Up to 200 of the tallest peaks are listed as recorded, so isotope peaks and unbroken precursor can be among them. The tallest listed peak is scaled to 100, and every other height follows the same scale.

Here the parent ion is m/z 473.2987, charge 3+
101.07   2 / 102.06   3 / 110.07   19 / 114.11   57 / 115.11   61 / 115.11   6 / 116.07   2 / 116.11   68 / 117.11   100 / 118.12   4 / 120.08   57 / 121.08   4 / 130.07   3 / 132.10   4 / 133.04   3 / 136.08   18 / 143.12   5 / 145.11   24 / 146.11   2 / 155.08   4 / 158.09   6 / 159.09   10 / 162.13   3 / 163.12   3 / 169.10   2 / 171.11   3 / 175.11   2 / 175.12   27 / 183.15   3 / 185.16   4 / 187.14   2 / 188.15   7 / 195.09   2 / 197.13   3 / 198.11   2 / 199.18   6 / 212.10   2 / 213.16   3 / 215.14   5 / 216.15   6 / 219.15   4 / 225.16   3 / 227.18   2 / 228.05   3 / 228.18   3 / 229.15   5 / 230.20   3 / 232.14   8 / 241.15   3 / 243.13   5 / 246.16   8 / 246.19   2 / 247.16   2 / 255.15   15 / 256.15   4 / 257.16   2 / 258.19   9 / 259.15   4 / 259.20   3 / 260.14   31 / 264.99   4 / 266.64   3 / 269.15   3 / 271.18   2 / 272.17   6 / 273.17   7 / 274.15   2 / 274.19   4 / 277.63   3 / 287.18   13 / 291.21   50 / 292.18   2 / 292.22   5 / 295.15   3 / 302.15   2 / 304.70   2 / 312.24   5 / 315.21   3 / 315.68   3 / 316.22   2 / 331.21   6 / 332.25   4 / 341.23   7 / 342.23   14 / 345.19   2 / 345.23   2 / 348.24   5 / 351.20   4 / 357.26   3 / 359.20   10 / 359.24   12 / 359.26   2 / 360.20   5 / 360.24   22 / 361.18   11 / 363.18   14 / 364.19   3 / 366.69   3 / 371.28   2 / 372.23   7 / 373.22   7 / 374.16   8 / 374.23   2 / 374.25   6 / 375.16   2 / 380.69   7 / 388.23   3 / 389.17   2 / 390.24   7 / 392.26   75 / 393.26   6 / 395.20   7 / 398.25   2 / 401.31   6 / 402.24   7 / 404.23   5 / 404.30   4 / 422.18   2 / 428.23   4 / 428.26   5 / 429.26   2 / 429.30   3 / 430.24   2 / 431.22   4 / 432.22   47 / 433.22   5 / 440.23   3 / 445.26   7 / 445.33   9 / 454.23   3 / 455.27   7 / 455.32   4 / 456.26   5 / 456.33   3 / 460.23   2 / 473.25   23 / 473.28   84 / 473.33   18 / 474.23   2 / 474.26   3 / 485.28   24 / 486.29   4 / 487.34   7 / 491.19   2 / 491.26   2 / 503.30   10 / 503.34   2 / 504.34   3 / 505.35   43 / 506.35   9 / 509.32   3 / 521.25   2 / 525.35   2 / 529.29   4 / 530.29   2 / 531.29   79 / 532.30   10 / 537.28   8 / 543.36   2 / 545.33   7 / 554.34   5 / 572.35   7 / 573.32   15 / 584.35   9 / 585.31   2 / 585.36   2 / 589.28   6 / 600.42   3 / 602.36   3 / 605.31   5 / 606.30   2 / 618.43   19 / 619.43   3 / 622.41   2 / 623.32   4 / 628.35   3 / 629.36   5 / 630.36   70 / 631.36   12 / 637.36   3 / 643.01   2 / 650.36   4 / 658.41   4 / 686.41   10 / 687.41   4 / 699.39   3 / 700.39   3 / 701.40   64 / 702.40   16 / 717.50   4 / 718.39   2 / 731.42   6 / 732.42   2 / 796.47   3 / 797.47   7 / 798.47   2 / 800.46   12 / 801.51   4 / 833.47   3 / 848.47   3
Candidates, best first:
* (+144.10)-SEAVVAVLLTK(+144.10) - 99%
PTMs: an iTRAQ 4-plex tag on the N-terminus and an iTRAQ 4-plex tag on K11; Formula: C59[13C]6H116N14[15N]2O18; Calculated mass: 1416.8796 Da; Share of listed intensity explained: 50%; Bond coverage: 10 of 10; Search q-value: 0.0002; Protein match: Fatty acid synthase (Fasn, P19096); Location: 225-235; Species: Mus musculus; Order not fixed by the main ion series: none
Peaks accounted for: 102.06 (imm. E), 114.11 (tag reporter), 115.11 (tag reporter), 115.11 (tag reporter), 116.11 (tag reporter), 117.11 (tag reporter), 118.12 (tag reporter M+1), 143.12 (int. AV-28), 145.11 (cleaved tag), 146.11 (cleaved tag M+1), 171.11 (int. AV), 185.16 (int. VL-28), 187.14 (int. LT-28), 197.13 (int. LT-18), 199.18 (int. LL-28), 213.16 (int. VL), 215.14 (int. LT), 227.18 (int. LL), 232.14 (b1), 274.19 (y1-17), 291.21 (y1), 292.22 (y1 M+1), 361.18 (b2), 374.25 (y2-18), 392.26 (y2), 393.26 (y2 M+1), 404.23 (a3), 432.22 (b3), 433.22 (b3 M+1), 487.34 (y3-18), 503.30 (a4), 505.35 (y3), 506.35 (y3 M+1), 531.29 (b4), 532.30 (b4 M+1), 600.42 (y4-18), 602.36 (a5), 618.43 (y4), 619.43 (y4 M+1), 630.36 (b5), 631.36 (b5 M+1), 701.40 (b6), 702.40 (b6 M+1), 717.50 (y5), 800.46 (b7)

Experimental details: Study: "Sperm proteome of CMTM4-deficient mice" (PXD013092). Taxonomy: Mus musculus. Experimental condition: material: sperm; itraq mix: Cmtm4 knockout and wild type. Digestion of the proteins employed trypsin. The data come from Q Exactive.